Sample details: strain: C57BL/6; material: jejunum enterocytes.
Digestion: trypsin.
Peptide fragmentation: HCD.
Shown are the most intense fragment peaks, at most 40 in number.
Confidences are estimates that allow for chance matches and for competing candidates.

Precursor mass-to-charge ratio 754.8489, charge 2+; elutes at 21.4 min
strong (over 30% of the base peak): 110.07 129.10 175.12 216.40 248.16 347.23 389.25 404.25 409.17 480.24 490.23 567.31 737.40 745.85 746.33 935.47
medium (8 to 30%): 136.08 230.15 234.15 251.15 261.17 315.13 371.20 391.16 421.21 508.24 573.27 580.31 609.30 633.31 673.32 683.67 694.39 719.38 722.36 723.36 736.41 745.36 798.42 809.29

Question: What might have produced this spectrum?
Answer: QDAC[Carbamidomethyl]VHDLQAHSK, 99%

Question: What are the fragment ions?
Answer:
110.07: imm. H
129.10: y1-H2O
234.15: y2
315.13: b3
371.20: y3
633.31: y11++
745.85: precursor-H2O++
746.33: precursor-NH3++
798.42: y7
809.29: b7-NH3
935.47: y8